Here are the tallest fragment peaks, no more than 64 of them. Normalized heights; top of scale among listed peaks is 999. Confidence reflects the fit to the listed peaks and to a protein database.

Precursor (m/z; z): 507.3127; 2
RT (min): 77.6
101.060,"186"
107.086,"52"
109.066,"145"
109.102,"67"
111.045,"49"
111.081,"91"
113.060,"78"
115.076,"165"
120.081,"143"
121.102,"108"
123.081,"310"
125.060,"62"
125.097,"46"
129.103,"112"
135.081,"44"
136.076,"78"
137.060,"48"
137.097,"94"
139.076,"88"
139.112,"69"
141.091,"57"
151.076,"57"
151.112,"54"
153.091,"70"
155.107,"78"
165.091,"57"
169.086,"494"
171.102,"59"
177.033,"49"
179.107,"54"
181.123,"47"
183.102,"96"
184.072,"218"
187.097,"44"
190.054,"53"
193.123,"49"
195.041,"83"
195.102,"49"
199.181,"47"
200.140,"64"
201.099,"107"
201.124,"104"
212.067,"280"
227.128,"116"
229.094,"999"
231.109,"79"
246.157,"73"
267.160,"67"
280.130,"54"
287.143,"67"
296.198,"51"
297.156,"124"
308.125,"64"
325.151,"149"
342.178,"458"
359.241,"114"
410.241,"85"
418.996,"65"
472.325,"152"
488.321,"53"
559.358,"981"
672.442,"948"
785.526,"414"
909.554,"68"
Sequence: NNLLSILRA (confidence 0.50) or NNLLSIIRA (confidence 0.50)
The I/L forms fit the peaks equally well.
Neutral mass: 1012.611 Da
Explained peaks (first sequence): 229.094 (b2) | 559.358 (y5) | 672.442 (y6) | 342.178 (b3) | 785.526 (y7) | 212.067 (b2-NH3) | 472.325 (y4) | 325.151 (b3-NH3) | 359.241 (y3) | 201.099 (a2) | 201.124 (int(LS)) | 246.157 (y2)

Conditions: Species: Mus musculus. The sample: material: brain; strain: C57BL/KS; genotype: Lepr db/+; health: lean control; time: age 15 weeks. The workflow contained no protease digestion step. Acquired with HCD fragmentation.